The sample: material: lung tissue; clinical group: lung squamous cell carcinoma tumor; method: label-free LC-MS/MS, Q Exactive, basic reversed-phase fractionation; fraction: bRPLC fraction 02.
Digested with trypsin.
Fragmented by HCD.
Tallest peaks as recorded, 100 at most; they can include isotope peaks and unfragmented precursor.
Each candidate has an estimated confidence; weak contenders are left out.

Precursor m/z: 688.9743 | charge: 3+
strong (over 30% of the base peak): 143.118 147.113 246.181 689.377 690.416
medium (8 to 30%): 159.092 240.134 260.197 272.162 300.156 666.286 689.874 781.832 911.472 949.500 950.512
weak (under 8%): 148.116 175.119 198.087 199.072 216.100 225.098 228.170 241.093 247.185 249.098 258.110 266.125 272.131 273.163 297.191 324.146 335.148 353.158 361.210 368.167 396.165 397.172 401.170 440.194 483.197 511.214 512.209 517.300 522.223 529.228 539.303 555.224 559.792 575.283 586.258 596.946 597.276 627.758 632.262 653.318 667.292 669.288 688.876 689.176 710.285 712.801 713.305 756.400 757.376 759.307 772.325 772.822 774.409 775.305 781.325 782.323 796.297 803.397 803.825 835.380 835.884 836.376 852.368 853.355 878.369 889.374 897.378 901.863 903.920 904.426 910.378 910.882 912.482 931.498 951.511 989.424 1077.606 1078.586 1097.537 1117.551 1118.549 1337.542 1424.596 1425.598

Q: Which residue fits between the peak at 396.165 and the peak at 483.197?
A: Peak-to-peak difference 87.032; matches serine (S), residue mass 87.032.

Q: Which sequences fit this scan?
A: [Carbamyl]-SQHSSSSSHWHQEGVDVK (confidence 99%)

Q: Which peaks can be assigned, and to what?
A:
m/z 147.11: y1
m/z 148.12: y1 isotope
m/z 159.09: imm. W
m/z 228.17: y2-H2O
m/z 241.09: b2-H2O
m/z 246.18: y2
m/z 247.19: y2 isotope
m/z 335.15: QHS-H2O internal
m/z 353.16: QHS internal
m/z 361.21: y3
m/z 368.17: a3
m/z 396.17: b3
m/z 397.17: b3 isotope
m/z 401.17: EGVD internal
m/z 440.19: QHSS internal
m/z 483.20: b4
m/z 517.30: y5
m/z 710.29: b12++
m/z 756.40: y7-H2O
m/z 757.38: y7-NH3
m/z 774.41: y7
m/z 835.38: y15++
m/z 835.88: y15++ isotope
m/z 901.86: b16-NH3++
m/z 903.92: y16++
m/z 904.43: y16++ isotope
m/z 910.38: b16++
m/z 910.88: b16++ isotope
m/z 911.47: y8
m/z 912.48: y8 isotope
m/z 1097.54: y9